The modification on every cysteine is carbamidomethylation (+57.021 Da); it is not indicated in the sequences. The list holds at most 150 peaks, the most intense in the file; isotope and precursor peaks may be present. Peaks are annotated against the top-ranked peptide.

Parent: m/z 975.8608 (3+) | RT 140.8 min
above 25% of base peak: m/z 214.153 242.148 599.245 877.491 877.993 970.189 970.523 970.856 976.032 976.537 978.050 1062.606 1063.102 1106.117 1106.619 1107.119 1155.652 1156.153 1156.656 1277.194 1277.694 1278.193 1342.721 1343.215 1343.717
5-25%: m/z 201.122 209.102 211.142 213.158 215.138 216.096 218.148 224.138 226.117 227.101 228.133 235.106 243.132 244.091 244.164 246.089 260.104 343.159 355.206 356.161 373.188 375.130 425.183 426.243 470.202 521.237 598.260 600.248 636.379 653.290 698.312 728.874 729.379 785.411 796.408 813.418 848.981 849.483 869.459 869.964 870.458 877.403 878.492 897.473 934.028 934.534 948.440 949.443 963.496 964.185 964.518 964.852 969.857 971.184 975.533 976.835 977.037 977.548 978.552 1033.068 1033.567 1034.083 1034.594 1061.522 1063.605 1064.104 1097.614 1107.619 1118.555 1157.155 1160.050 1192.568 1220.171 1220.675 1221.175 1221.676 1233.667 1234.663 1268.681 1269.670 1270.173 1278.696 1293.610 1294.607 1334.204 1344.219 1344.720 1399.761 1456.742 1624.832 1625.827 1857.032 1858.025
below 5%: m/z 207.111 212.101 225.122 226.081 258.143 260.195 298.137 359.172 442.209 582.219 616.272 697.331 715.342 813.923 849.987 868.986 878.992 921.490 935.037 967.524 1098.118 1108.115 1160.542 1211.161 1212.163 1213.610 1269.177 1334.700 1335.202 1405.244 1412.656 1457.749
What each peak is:
201.122,y2-NH3+
209.102,AH internal
211.142,LP internal
213.158,VI internal
214.153,a2+
216.096,NE-CO internal
218.148,y2+
224.138,b2-H2O+
225.122,b2-NH3+
226.081,NE-H2O internal
242.148,b2+
244.091,NE internal
246.089,MN internal
258.143,SGL internal
343.159,NEV internal
355.206,y3+
356.161,b3-NH3+
359.172,LMN internal
373.188,b3+
375.130,MNE internal
426.243,y4+
442.209,CPLA internal
470.202,b4-NH3+
598.260,b5-H2O+
599.245,b5-NH3+
600.248,b5-NH3+ M+1
616.272,b5+
636.379,y6+
697.331,b6-H2O+
698.312,b6-NH3+
715.342,b6+
796.408,y7+
848.981,y15++
849.483,y15++ M+1
849.987,y15++ M+2
868.986,y16-NH3++
877.491,y16++
877.993,y16++ M+1
878.492,y16++ M+2
878.992,y16++ M+3
934.028,y17++
934.534,y17++ M+1
935.037,y17++ M+2
969.857,p-H2O+++
970.189,p-NH3+++
970.523,p-NH3+++ M+1
970.856,p-NH3+++ M+2
971.184,p-NH3+++ M+3
1034.083,y19++
1034.594,y19++ M+1
1062.606,y20++
1063.102,y20++ M+1
1063.605,y20++ M+2
1064.104,y20++ M+3
1097.614,y21-NH3++
1098.118,y21-NH3++ M+1
1106.117,y21++
1106.619,y21++ M+1
1107.119,y21++ M+2
1107.619,y21++ M+3
1155.652,y22++
1156.153,y22++ M+1
1156.656,y22++ M+2
1157.155,y22++ M+3
1211.161,y23-H2O++
1220.171,y23++
1220.675,y23++ M+1
1221.175,y23++ M+2
1221.676,y23++ M+3
1233.667,y11+
1234.663,y11+ M+1
1268.681,y24-NH3++
1269.177,y24-NH3++ M+1
1269.670,y24-NH3++ M+2
1270.173,y24-NH3++ M+3
1277.194,y24++
1277.694,y24++ M+1
1278.193,y24++ M+2
1278.696,y24++ M+3
1334.204,y25-NH3++
1334.700,y25-NH3++ M+1
1335.202,y25-NH3++ M+2
1342.721,y25++
1343.215,y25++ M+1
1343.717,y25++ M+2
1344.219,y25++ M+3
Suggested sequence: QLMNEVSGLSLGPPRLPVIQCPLAHAK
Chance of being right: 99%
Lower-ranked matches: -
Modifications: only the fixed ones; Elemental formula: C129H217N37O36S2; Monoisotopic mass: 2924.5728 Da; Precursor mass error: -4.2 ppm; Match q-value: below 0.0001; Protein's organism: Sparus aurata; Neutral mass: 2924.561 Da; Order not fixed by the main ion series: Q1-L2, L9-S10, P13-L16, P17-Q20, P22-L23, A26-K27

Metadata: The sample under study is from Sparus aurata. The digestion used trypsin. Instrument used: Q Exactive.